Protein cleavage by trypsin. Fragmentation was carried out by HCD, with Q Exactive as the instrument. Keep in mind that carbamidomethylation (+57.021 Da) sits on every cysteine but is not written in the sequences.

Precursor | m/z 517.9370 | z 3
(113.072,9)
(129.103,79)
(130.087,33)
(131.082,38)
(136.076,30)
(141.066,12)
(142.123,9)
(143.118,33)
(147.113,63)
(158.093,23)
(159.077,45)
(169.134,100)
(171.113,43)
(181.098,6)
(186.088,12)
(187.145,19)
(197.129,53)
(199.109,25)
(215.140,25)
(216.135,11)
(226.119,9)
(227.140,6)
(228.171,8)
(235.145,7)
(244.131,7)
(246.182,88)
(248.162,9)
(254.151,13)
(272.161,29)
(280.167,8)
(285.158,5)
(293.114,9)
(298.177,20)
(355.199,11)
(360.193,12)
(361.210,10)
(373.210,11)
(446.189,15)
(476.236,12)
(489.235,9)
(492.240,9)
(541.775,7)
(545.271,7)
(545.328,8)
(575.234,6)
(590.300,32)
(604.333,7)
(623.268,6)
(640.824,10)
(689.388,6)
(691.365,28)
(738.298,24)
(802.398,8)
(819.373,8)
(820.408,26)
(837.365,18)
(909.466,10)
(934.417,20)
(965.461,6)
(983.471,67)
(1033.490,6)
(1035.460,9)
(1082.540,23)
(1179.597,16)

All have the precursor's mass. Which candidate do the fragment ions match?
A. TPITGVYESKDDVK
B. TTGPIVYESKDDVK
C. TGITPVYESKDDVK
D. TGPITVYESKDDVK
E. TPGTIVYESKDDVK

Chosen: C (TGITPVYESKDDVK).

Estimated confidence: confident
Ions assigned: 129.103 [y1-H2O], 130.087 [y1-NH3], 131.082 [a2], 136.076 [immonium Y], 141.066 [b2-H2O], 143.118 [int GI-CO], 147.113 [y1], 159.077 [b2], 169.134 [int PV-CO], 171.113 [int GI], 181.098 [int TP-H2O], 187.145 [int IT-CO], 197.129 [int PV], 199.109 [int TP], 215.140 [int IT], 216.135 [int SK], 228.171 [y2-H2O], 244.131 [int KD], 246.182 [y2], 254.151 [b3-H2O], 272.161 [b3], 280.167 [int TPV-H2O], 293.114 [int YE], 298.177 [int TPV], 355.199 [b4-H2O], 360.193 [int PVY], 361.210 [y3], 373.210 [b4], 446.189 [int SKDD], 476.236 [y4], 489.235 [int PVYE], 492.240 [y8++], 541.775 [y9++], 590.300 [y10++], 604.333 [y5], 640.824 [y11++], 691.365 [y6], 802.398 [y7-H2O], 820.408 [y7], 965.461 [y8-H2O], 983.471 [y8], 1082.540 [y9], 1179.597 [y10]